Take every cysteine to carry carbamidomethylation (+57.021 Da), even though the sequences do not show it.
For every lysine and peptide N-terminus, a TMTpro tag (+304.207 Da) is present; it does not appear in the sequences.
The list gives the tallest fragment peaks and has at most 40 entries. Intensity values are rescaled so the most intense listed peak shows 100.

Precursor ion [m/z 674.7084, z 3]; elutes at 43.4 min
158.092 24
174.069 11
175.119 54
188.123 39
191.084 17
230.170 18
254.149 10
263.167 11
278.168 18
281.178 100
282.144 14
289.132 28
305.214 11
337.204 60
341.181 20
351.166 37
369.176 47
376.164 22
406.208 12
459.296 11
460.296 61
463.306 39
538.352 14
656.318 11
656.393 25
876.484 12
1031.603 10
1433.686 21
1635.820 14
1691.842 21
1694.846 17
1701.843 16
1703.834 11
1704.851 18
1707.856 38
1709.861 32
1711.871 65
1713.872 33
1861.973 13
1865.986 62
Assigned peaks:
tag ion	305.214
y2	538.352
y7	1031.603
Putative peptide: GSEQERPPEAVSK
Estimated probability: 0.60
Precursor neutral mass: 2021.103 Da

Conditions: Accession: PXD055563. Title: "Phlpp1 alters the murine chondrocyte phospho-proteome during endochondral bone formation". Organism(s): Mus musculus. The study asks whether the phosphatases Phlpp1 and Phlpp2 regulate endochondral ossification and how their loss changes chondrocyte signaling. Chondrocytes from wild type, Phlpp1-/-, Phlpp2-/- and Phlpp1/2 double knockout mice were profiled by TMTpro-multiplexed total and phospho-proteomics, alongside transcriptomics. Sample details: material: chondrocytes; extract: total protein (unenriched); fraction: 06. The digest was prepared with trypsin. Source instrument: Orbitrap Fusion Lumos.